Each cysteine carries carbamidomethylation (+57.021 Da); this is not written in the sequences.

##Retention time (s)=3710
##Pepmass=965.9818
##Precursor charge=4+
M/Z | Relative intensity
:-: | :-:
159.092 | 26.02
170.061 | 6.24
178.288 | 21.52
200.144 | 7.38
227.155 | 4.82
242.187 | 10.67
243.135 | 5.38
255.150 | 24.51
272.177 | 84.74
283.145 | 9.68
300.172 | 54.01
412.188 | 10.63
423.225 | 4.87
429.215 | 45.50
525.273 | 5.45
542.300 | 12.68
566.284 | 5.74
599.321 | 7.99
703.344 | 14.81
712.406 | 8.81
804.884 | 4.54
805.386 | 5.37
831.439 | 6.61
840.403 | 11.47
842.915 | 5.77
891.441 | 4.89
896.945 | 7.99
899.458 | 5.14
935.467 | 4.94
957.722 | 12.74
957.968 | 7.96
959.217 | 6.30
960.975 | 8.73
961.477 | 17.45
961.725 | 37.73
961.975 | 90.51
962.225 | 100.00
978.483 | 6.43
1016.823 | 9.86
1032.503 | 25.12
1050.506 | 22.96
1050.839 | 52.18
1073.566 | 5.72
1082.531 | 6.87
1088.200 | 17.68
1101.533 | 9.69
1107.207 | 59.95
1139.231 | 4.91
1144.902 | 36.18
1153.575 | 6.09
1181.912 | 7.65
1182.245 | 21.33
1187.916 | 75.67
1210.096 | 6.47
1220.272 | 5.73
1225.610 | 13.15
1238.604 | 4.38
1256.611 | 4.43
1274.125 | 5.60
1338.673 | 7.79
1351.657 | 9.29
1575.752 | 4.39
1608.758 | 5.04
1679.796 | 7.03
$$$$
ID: WLELGLTDEEKQNQLE(+14.02)QLAEQYDELKHE(+14.02)FEK
Assignment confidence: moderate, 80%
Next best: WLELGLTDEEKQNQLE(+14.02)QLAEQYDELKHEFE(+14.02)K [very weak, 5%]
From protein: DNA-directed RNA polymerase subunit beta (rpoB, P0A8V4); Position in protein: 997-1027; Protein's organism: Escherichia coli; Measured neutral mass: 3859.898 Da
Explained peaks (best match): 159.092 imm(W); 242.187 internal LK; 243.135 internal LE; 272.177 a2; 300.172 b2; 423.225 y3; 429.215 b3; 542.300 b4; 566.284 y4; 599.321 b5; 703.344 y5; 712.406 b6; 804.884 y12^2+; 805.386 y12^2+ 13C; 831.439 y6; 840.403 y13^2+; 842.915 b14^2+; 896.945 y14^2+; 899.458 b15^2+; 935.467 y22^3+; 960.975 y15^2+; 961.477 precursor-18^4+; 961.725 precursor-17^4+; 961.975 b16-18^2+; 978.483 y23^3+; 1016.823 y24^3+; 1032.503 y16^2+; 1050.506 y25^3+; 1050.839 y25^3+ 13C; 1073.566 y8; 1088.200 y26^3+; 1107.207 y27^3+; 1144.902 y28^3+; 1187.916 y29^3+; 1210.096 y19^2+; 1225.610 y30^3+; 1274.125 y20^2+; 1351.657 y10; 1608.758 y12; 1679.796 y13

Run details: The sample originates from Escherichia coli. Protein digestion was performed with trypsin. Acquisition: HCD on Orbitrap Fusion Lumos.